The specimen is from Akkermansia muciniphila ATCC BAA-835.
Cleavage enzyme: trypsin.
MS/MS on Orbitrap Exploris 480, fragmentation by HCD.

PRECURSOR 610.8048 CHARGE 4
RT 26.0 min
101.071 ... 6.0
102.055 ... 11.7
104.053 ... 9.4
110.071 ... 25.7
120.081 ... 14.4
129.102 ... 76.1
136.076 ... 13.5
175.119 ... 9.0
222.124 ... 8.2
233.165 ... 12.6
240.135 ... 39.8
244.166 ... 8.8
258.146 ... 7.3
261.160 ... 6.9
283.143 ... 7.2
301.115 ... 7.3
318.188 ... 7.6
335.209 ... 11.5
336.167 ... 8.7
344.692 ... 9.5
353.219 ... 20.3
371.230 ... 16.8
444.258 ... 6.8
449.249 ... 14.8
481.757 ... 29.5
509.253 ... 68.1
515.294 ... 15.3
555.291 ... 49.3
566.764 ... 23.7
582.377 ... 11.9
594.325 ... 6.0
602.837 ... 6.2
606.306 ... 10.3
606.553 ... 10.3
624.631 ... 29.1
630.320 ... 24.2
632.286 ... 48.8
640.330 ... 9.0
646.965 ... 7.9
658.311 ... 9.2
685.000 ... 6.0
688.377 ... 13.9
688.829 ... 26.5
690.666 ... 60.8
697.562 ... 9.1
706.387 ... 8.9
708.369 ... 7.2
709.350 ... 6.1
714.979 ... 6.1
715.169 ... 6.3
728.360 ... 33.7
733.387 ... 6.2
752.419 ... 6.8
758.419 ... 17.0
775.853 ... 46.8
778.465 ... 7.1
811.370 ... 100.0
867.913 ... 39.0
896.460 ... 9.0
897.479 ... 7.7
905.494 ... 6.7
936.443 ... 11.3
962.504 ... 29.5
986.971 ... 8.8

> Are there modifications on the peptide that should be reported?
Yes, the peptide bears propionamide on C9.

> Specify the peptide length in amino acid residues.
Residues: 21.

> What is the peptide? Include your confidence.
1. EKLPTHIAC(pam)IMDGNGRWANSR (confidence 90%)

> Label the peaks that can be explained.
175.119 y1, 509.253 y9^2, 566.764 y10^2, 632.286 y11^2, 688.829 y12^2, 775.853 y13^2, 811.370 y14^2, 867.913 y15^2, 936.443 y16^2, 624.631 y16^3, 986.971 y17^2, 658.311 y17^3, 690.666 y18^3, 728.360 y19^3, 258.146 b2, 371.230 b3, 706.387 b6, 240.135 b2-H2O, 353.219 b3-H2O, 688.377 b6-H2O, 344.692 b6-H2O^2, 102.055 a1, 606.306 precursor-H2O^4, 606.553 precursor-NH3^4, 336.167 internal-PTH, 449.249 internal-LPTH, 104.053 imm(M), 110.071 imm(H)

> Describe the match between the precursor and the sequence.
Calculated m/z 610.8048 implies an error of +0.1 ppm.

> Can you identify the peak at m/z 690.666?
The ion at m/z 690.666 is y18^3, corresponding to the last 18 residues (PTHIACIMDGNGRWANSR), charge 3+.

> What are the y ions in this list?
y1, y9, y10, y11, y12, y13, y14, y15, y16, y17, y18 and y19.

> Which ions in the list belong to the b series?
b2, b3 and b6.